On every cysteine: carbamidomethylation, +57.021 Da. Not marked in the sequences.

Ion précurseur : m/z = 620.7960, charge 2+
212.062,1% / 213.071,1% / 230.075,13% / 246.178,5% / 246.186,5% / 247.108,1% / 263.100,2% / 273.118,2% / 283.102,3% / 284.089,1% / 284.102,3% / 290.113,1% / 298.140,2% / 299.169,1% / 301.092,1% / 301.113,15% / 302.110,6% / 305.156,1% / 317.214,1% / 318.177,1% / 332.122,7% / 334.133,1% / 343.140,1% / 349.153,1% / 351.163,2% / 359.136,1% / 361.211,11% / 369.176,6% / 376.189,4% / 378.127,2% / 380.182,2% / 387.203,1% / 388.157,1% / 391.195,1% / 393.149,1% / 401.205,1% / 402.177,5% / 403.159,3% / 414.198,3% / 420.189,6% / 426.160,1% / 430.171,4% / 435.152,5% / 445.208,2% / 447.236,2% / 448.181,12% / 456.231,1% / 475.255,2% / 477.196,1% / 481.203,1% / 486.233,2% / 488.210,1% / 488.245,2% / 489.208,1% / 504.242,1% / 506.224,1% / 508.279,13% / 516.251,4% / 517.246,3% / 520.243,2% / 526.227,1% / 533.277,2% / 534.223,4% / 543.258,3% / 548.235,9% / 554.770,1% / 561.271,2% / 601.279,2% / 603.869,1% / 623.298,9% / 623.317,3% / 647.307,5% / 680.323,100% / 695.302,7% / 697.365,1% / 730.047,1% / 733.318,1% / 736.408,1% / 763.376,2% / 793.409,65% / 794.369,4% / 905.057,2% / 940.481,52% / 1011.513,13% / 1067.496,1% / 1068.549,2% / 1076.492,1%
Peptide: DGGAFLGDFDVK
Certainty: high, 99%
Modifications: none
Monoisotopic mass: 1239.5772 Da
Precursor error: +0.2 ppm
Intensity explained: 71%
Backbone bonds with an ion: 9 of 11
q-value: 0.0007
Taxon: Flavobacterium johnsoniae
Observed mass: 1239.577 Da
Residues whose order the peaks leave open: D1-G2, V11-K12
Assignments:
y6: 680.323
y7: 793.409
y8: 940.481
b4: 301.113
b3: 230.075
y9: 1011.513
y4: 508.279
b5: 448.181
y3: 361.211
y5: 623.298
a5: 420.189
y2: 246.178
int. GDFD: 435.152
b5-H2O: 430.171
b6-H2O: 543.258
b4-H2O: 283.102
int. DF: 263.100
a4: 273.118
y10: 1068.549
int. DFD: 378.127
b6: 561.271
b8: 733.318
y11-NH3(2+): 554.770
int. DFDV: 477.196

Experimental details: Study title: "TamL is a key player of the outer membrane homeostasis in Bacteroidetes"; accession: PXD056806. Species of origin: Flavobacterium johnsoniae. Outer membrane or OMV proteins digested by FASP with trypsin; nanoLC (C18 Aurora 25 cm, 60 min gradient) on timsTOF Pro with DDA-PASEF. Conditions of this sample: medium: CYE medium. Proteins were proteolysed with trypsin. The instrument in this experiment was timsTOF Pro.